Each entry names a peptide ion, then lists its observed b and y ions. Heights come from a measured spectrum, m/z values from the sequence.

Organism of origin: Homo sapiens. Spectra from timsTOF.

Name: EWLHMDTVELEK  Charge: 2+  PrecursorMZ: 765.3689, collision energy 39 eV
'316.13': 41 <b2>
'518.28': 66 <y4>
'566.27': 100 <b4>
'718.40': 43 <y6>
'812.34': 62 <b6>
'913.39': 45 <b7>
'964.47': 20 <y8>
'1101.52': 17 <y9>
'1141.50': 44 <b9>
'1214.61': 57 <y10>

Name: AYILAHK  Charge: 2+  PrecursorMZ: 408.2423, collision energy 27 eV
'284.17': 24 <y2>
'355.21': 23 <y3>
'468.29': 100 <y4>
'581.38': 39 <y5>
'744.44': 49 <y6>

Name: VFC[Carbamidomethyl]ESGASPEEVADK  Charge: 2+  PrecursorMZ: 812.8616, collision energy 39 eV
'247.14': 94 <b2>
'333.18': 42 <y3>
'407.17': 48 <b3>
'432.25': 56 <y4>
'561.29': 64 <y5>
'623.25': 53 <b5>
'680.27': 24 <b6>
'751.31': 43 <b7>
'787.38': 25 <y7>
'874.42': 41 <y8>
'945.45': 34 <y9>
'1002.47': 100 <y10>
'1089.51': 81 <y11>
'1218.55': 42 <y12>
'1292.55': 61 <b12>
'1378.58': 64 <y13>

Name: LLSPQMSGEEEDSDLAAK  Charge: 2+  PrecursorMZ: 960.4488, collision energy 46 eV
'289.19': 44 <y3>
'402.27': 100 <y4>
'517.30': 50 <y5>
'539.32': 77 <b5>
'604.33': 88 <y6>
'670.36': 94 <b6>
'719.36': 49 <y7>
'757.39': 57 <b7>
'848.40': 44 <y8>
'977.44': 33 <y9>
'1163.51': 47 <y11>
'1250.54': 51 <y12>

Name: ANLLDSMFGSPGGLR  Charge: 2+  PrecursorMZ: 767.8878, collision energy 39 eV
'299.17': 44 <b3>
'345.22': 32 <y3>
'412.26': 37 <b4>
'499.30': 54 <y5>
'527.28': 37 <b5>
'586.33': 30 <y6>
'643.35': 100 <y7>
'745.35': 24 <b7>
'790.42': 33 <y8>
'892.42': 32 <b8>
'921.46': 40 <y9>
'1008.49': 38 <y10>
'1123.52': 7 <y11>
'1236.60': 33 <y12>

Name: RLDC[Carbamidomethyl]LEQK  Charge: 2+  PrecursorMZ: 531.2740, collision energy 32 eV
'385.22': 56 <b3>
'404.21': 58 <y3>
'517.30': 60 <y4>
'545.25': 45 <b4>
'658.33': 54 <b5>
'787.38': 100 <b6>
'792.36': 32 <y6>
'915.44': 83 <b7>

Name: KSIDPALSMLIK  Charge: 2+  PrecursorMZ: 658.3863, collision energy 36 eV
'260.20': 39 <y2>
'373.28': 69 <y3>
'444.25': 100 <b4>
'591.35': 36 <y5>
'725.42': 42 <b7>
'775.47': 7 <y7>
'812.45': 48 <b8>
'872.53': 57 <y8>
'943.49': 20 <b9>
'987.55': 62 <y9>
'1100.64': 19 <y10>
'1169.66': 50 <b11>
'1187.67': 45 <y11>

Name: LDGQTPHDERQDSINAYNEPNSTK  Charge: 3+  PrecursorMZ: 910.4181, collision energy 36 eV
'515.25': 50 <b5>
'546.29': 53 <y5>
'675.33': 53 <y6>
'740.33': 66 <b13^2+>
'796.87': 100 <b14^2+>
'889.41': 41 <b16^2+>
'933.43': 56 <y16^2+>
'990.95': 73 <y17^2+>
'1059.48': 66 <y18^2+>
'1337.63': 7 <y12>

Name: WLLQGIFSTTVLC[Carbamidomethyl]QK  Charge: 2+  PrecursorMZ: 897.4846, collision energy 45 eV
'300.17': 67 <b2>
'413.25': 100 <b3>
'435.20': 52 <y3>
'541.31': 49 <b4>
'548.29': 50 <y4>
'598.33': 25 <b5>
'647.35': 29 <y5>
'711.42': 37 <b6>
'748.40': 27 <y6>
'849.45': 15 <y7>
'936.48': 36 <y8>
'1083.55': 46 <y9>
'1196.63': 44 <y10>
'1253.66': 84 <y11>
'1359.77': 54 <b12>
'1381.71': 15 <y12>
'1494.80': 30 <y13>